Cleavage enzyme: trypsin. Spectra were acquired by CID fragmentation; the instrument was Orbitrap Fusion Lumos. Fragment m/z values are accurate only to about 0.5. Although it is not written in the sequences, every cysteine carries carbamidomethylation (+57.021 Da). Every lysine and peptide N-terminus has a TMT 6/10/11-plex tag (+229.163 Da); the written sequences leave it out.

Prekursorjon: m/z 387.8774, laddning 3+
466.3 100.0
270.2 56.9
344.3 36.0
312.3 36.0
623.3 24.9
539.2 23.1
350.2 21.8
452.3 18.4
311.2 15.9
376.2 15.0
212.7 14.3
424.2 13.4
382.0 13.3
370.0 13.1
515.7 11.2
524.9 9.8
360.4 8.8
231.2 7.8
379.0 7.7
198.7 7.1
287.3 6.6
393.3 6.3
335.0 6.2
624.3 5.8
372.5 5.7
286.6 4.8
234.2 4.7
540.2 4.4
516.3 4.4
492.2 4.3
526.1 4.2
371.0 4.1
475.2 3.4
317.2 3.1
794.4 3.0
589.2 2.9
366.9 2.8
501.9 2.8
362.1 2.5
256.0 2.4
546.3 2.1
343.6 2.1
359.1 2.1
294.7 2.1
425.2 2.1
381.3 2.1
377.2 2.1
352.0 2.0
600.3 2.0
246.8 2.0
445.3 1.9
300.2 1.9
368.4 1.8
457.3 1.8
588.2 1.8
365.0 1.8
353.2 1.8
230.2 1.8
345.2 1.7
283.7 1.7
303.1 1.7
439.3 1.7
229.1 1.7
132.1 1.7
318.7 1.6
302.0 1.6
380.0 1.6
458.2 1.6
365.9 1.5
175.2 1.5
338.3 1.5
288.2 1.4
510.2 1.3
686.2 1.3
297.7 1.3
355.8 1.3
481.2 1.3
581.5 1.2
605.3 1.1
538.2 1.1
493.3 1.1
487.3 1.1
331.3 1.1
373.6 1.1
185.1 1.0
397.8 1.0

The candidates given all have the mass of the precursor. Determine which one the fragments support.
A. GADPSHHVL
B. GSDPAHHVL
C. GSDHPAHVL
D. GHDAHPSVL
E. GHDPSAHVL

Answer: E
Matches among the b and y ions: 9 for A, 9 for B, 10 for C, 13 for D and 19 for E.

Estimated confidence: very strong, 99%
Explained peaks:
- 212.7: b2++
- 231.2: y2+
- 270.2: b3++
- 287.3: b1+
- 311.2: b7+++
- 312.3: y6++
- 344.3: b8+++
- 350.2: y3-H2O+
- 370.0: y7++
- 382.0: prec-H2O+++
- 424.2: b2+
- 425.2: b2+ iso1
- 466.3: b7++
- 515.7: b8++
- 539.2: b3+
- 540.2: b3+ iso1
- 623.3: y6+
- 624.3: y6+ iso1
- 794.4: b6+